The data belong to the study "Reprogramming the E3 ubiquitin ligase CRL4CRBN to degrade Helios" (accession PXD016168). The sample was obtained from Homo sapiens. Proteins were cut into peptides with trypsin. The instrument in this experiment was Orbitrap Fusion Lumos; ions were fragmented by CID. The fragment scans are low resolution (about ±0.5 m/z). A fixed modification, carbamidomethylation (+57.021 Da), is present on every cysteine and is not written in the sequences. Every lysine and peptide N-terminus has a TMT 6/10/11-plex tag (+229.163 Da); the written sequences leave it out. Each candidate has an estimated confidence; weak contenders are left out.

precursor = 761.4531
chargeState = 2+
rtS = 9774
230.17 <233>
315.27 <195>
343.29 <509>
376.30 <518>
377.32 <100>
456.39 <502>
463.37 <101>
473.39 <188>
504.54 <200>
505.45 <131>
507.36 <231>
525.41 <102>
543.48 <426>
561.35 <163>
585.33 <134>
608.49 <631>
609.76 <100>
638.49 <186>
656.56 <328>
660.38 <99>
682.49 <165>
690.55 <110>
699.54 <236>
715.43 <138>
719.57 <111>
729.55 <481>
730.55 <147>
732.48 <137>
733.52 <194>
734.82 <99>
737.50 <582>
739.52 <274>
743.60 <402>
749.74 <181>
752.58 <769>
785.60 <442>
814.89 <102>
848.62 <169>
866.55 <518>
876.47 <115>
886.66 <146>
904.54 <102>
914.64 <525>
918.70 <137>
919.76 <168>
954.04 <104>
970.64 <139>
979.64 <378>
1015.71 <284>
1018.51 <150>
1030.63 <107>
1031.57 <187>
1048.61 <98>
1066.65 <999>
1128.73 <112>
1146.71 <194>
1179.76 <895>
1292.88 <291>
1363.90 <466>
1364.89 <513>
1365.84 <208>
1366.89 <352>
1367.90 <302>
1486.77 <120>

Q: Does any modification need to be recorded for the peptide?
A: None to report.

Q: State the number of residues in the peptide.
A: Residue count: 9.

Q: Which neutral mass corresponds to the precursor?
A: 1520.892 Da. Working: subtract the proton mass 1.00728 from the m/z, then multiply by 2.

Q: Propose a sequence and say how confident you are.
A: LLSLEETMK
Probability correct: 99%

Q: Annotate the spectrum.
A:
a1: 315.27
b1: 343.29
y1: 376.30
y1 M+1: 377.32
b2: 456.39
y2: 507.36
b3-H2O: 525.41
b3: 543.48
y3: 608.49
b4-H2O: 638.49
b4: 656.56
y4: 737.50
parent-H2O++: 752.58
b5: 785.60
y5: 866.55
a6: 886.66
b6: 914.64
y6: 979.64
b7: 1015.71
y7-H2O: 1048.61
y7: 1066.65
b8-H2O: 1128.73
b8: 1146.71
y8: 1179.76

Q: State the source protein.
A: Rho guanine nucleotide exchange factor 1 (ARHGEF1, Q92888), residues 874 to 882.

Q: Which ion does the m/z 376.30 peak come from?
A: Peak m/z 376.30 -> y1: the last residue (K), charge 1+.